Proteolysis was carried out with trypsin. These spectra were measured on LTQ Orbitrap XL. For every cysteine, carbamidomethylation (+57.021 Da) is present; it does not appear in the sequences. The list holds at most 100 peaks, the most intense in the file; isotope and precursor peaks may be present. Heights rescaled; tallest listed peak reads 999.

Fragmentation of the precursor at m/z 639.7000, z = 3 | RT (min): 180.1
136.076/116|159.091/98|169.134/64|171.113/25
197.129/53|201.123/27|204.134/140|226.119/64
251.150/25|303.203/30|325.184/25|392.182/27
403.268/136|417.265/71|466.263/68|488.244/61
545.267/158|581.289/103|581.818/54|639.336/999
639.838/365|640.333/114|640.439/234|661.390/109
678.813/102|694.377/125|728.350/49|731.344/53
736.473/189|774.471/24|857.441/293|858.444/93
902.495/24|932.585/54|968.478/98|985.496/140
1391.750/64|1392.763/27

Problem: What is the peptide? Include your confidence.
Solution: LGLNKPLPVQYLDYVGK, probability 99%

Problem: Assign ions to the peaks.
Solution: 204.134 (y2), 303.203 (y3), 466.263 (y4), 581.289 (y5), 694.377 (y6), 857.441 (y7), 985.496 (y8), 1391.750 (y12), 902.495 (y16^2), 171.113 (b2), 736.473 (b7), 417.265 (b8^2), 932.585 (b9), 968.478 (y8-17), 169.134 (int. PV-28), 197.129 (int. PV), 325.184 (int. PVQ), 392.182 (int. YLD), 136.076 (Imm-Y), 858.444 (y7 isotope), 1392.763 (y12 isotope)

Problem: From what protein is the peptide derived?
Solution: Dipeptide ABC transporter-putative membrane subunit (dppB, Q88PG9), residues 56 to 72.

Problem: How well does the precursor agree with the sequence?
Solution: Error +0.5 ppm vs. calculated m/z 639.6997.

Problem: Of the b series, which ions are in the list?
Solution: b2, b7, b8 and b9.